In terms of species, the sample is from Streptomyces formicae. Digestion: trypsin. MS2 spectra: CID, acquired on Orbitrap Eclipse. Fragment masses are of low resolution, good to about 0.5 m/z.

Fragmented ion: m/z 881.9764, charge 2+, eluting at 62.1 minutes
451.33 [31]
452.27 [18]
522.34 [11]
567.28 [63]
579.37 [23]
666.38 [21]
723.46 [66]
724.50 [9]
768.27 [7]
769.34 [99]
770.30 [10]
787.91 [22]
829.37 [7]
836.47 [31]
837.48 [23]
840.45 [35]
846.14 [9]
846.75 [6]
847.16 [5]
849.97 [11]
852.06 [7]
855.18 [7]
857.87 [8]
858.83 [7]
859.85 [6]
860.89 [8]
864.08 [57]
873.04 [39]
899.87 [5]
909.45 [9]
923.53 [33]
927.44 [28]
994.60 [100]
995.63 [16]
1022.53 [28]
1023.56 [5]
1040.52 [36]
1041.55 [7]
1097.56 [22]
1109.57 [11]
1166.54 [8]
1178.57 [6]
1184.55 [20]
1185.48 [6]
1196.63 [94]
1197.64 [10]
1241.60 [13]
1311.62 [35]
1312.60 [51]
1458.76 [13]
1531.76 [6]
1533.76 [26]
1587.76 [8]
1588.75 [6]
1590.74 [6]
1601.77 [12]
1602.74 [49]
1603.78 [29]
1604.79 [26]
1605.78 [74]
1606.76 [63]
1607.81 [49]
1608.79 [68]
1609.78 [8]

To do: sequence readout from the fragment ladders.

A neutral mass of 1761.938 Da follows from the precursor at m/z 881.9764 with charge 2+.

Starting from water plus a proton (19.018), the y series reads from the C-terminus:
y1 451.33: +432.31 = K(+304.21)
y2 522.34: +71.01 = A
y3 579.37: +57.03 = G
y4 666.38: +87.01 = S
y5 723.46: +57.08 = G
y6 836.47: +113.01 = L/I
y7 923.53: +87.06 = S
y8 994.60: +71.07 = A
y9 1109.57: +114.97 = D
y10 1196.63: +87.06 = S
y11 1311.62: +114.99 = D
Step from the final y ion to the whole peptide (MH+): 451.33 = F with the terminal +304.21

b ladder, read from the N-terminal end, beginning with a proton (1.007):
b1 452.27: +451.26 = F with the terminal +304.21
b2 567.28: +115.01 = D
b4 769.34: +202.06 = a gap that may be A + M, or D + S, or T + T (this step gives no order)
b5 840.45: +71.11 = A
b6 927.44: +86.99 = S
b7 1040.52: +113.08 = L/I
b8 1097.56: +57.04 = G
b9 1184.55: +86.99 = S
b10 1241.60: +57.05 = G
b11 1312.60: +71.00 = A
From the last b ion to the whole peptide (MH+ - H2O): 432.33 = K(+304.21)

matched_peptide = (tmtpro)-FDSDASLGSGAK(tmtpro); calculated_mass = 1761.939 Da. Telling L from I takes more than these masses.

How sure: 0.99
Explained peaks: 994.60 y(8), 769.34 b(4), 1196.63 y(10), 723.46 y(5), 567.28 b(2), 1312.60 b(11), 873.04 p-H2O^2+, 1040.52 b(7), 840.45 b(5), 1311.62 y(11), 923.53 y(7), 451.33 y(1), 836.47 y(6), 1022.53 b(7)-H2O, 927.44 b(6), 579.37 y(3), 1097.56 b(8), 666.38 y(4), 1184.55 b(9), 452.27 b(1), 995.63 y(8) M+1, 1241.60 b(10), 1109.57 y(9), 522.34 y(2), 1197.64 y(10) M+1, 770.30 b(4) M+1, 724.50 y(5) M+1, 909.45 b(6)-H2O, 1166.54 b(9)-H2O, 1041.55 b(7) M+1, 1178.57 y(10)-H2O, 1185.48 b(9) M+1, 1023.56 b(7)-H2O M+1